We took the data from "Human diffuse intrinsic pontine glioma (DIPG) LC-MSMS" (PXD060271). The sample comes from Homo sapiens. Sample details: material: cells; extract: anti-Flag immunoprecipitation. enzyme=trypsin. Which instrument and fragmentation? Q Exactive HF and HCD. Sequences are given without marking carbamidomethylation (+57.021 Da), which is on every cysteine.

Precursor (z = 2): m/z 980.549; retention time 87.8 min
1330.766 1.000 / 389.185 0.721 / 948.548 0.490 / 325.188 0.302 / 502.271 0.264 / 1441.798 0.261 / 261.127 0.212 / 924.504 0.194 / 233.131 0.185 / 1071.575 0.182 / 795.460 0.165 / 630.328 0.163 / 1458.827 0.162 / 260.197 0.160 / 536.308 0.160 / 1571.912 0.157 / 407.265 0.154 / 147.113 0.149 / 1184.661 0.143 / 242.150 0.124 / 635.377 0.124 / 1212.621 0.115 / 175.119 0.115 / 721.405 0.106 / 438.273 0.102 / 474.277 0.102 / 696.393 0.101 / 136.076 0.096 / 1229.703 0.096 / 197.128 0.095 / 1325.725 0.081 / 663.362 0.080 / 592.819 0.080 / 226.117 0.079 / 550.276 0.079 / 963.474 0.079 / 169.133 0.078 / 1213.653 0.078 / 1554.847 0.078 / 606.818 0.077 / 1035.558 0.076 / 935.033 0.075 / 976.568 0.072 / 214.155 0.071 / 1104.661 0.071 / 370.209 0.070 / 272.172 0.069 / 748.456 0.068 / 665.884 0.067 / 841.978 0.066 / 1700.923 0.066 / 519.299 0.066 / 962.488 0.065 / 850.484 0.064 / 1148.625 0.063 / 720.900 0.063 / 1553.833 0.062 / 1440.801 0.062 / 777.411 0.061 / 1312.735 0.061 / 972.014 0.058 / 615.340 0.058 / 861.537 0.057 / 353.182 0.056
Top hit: M[+15.9949]LQIQPEKDIIVEFIK
Estimated probability: 99%
PTMs: oxidation on M1
Monoisotopic mass: 1959.0751 Da
Protein match: Pre-mRNA-splicing factor 38A (PRPF38A, Q8NAV1)
Protein's organism: Homo sapiens
Precursor neutral mass: 1959.083 Da
Matched peaks: 147.113 y1+ | 197.128 b2-CH4SO+ | 214.155 internal LQ-CO | 226.117 internal QP | 233.131 a2+ | 242.150 internal LQ | 260.197 y2+ | 261.127 b2+ | 325.188 b3-CH4SO+ | 370.209 internal QIQ | 389.185 b3+ | 407.265 y3+ | 438.273 b4-CH4SO+ | 474.277 a4+ | 502.271 b4+ | 536.308 y4+ | 550.276 b9++ | 606.818 b10++ | 630.328 b5+ | 635.377 y5+ | 663.362 b11++ | 665.884 y11++ | 696.393 internal PEKDII | 720.900 y12-H2O++ | 721.405 y12-NH3++ | 748.456 y6+ | 777.411 b13++ | 841.978 y14-NH3++ | 850.484 y14++ | 861.537 y7+ | 948.548 precursor-CH4SO++ | 976.568 y8+ | 1104.661 y9+ | 1148.625 b10-CH4SO+ | 1212.621 b10+ | 1312.735 y11-H2O+ | 1325.725 b11+ | 1330.766 y11+ | 1440.801 y12-H2O+ | 1441.798 y12-NH3+ | 1458.827 y12+ | 1553.833 b13+ | 1554.847 b13+ M+1 | 1571.912 y13+